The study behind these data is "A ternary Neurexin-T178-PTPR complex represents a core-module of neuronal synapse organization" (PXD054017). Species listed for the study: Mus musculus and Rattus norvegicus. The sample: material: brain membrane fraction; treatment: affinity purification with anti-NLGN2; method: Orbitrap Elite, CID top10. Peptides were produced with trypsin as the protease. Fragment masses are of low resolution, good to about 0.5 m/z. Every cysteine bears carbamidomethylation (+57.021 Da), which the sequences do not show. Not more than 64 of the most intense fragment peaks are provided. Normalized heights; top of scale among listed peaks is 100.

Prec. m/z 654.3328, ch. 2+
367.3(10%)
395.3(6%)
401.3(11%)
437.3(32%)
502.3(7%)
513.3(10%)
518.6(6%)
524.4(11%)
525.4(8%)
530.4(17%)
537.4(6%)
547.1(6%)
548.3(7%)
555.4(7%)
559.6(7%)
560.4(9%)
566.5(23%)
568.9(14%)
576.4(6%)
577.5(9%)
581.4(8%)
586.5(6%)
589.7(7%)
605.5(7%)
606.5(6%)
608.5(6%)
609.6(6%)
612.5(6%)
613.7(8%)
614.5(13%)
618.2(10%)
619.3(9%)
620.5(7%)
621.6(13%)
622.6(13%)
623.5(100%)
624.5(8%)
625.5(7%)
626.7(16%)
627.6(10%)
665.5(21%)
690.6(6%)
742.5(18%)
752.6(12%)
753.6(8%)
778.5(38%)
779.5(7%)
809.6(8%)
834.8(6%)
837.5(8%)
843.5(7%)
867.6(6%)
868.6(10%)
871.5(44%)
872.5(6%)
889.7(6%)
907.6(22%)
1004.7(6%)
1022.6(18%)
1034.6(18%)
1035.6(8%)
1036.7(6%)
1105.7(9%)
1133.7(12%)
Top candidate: [Formyl]-TRDELVEYVR
How sure: likely, 75%
Close rivals: T[Formyl]RDELVEYVR - long shot, 15%
Same sequence; the site is what is uncertain.
Observed mass: 1306.651 Da
Marked peaks, taking the likeliest candidate:
m/z 401.3: b3
m/z 437.3: y3
m/z 502.3: a4
m/z 513.3: b4-NH3
m/z 530.4: b4
m/z 566.5: y4
m/z 665.5: y5
m/z 742.5: b6
m/z 778.5: y6
m/z 779.5: y6 isotope
m/z 843.5: a7
m/z 871.5: b7
m/z 872.5: b7 isotope
m/z 907.6: y7
m/z 1022.6: y8
m/z 1034.6: b8
m/z 1035.6: b8 isotope
m/z 1105.7: a9
m/z 1133.7: b9